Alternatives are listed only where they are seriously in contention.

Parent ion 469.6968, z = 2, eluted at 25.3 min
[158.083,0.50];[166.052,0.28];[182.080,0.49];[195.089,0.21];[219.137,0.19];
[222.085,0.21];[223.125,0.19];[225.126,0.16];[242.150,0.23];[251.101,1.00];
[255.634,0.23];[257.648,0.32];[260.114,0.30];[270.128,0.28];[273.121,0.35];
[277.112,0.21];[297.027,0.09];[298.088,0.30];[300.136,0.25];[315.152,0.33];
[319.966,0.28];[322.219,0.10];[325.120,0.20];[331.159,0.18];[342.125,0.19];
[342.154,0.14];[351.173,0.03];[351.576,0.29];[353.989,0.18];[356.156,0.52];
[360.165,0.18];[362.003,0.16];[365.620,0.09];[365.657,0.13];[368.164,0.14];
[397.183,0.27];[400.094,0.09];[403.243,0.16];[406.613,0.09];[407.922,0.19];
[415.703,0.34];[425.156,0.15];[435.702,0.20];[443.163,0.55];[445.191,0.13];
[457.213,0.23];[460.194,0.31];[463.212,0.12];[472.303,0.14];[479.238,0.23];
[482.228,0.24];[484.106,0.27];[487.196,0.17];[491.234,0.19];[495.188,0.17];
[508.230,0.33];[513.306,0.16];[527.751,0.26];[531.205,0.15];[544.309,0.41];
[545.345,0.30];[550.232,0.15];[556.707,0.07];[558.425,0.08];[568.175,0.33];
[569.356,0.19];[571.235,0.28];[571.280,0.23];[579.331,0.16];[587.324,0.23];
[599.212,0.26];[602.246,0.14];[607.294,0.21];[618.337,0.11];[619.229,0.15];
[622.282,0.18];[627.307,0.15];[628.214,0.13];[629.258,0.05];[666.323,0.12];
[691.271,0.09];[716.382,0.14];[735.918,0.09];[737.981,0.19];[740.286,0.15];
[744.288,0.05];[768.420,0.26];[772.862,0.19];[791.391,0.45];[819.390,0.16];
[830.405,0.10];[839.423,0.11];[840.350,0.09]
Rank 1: no confident match
Precursor neutral mass: 937.379 Da

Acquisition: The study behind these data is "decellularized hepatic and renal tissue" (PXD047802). Sample organism: Mus musculus. Digestion protease: trypsin. Instrument = impact II.